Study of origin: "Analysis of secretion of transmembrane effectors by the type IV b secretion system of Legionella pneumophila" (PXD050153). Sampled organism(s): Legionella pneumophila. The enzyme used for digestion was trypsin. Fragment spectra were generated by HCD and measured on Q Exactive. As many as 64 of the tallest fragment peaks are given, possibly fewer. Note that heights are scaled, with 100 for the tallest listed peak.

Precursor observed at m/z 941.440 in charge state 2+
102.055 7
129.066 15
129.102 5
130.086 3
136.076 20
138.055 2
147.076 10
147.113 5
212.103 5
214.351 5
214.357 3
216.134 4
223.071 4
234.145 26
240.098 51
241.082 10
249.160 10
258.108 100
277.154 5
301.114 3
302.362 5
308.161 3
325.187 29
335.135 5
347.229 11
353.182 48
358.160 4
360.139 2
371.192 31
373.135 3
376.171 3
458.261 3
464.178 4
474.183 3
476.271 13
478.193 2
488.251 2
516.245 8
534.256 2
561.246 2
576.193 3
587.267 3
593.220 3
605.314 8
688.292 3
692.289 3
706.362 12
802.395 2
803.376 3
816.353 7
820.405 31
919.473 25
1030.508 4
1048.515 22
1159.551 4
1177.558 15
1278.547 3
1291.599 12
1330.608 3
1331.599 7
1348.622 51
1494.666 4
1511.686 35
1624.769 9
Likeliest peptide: EQIYGNEEVNTEEISK - 99%
Mods: none; Molecular formula: C79H124N20O33; Calculated monoisotopic mass: 1880.8640 Da; Matched intensity: 86%; Backbone bonds with an ion: 14 of 15; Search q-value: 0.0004; Neutral mass: 1880.865 Da
Matched peaks:
102.055 a1
129.102 y1-H2O
130.086 y1-NH3
136.076 Y immonium
147.113 y1
216.134 y2-H2O
234.145 y2
240.098 b2-H2O
241.082 b2-NH3
249.160 internal IY-CO
258.108 b2
277.154 internal IY
301.114 internal GNE
335.135 internal YGN
347.229 y3
353.182 b3-H2O
358.160 internal EEV
360.139 internal TEE
371.192 b3
373.135 internal NEE
458.261 y4-H2O
464.178 internal YGNE
474.183 internal NTEE
476.271 y4
516.245 b4-H2O
534.256 b4
605.314 y5
688.292 b6-NH3
706.362 y6
802.395 y7-H2O
803.376 y7-NH3
816.353 b7-H2O
820.405 y7
919.473 y8
1030.508 y9-H2O
1048.515 y9
1159.551 y10-H2O
1177.558 y10
1291.599 y11
1330.608 y12-H2O
1331.599 y12-NH3
1348.622 y12
1494.666 y13-NH3
1511.686 y13
1624.769 y14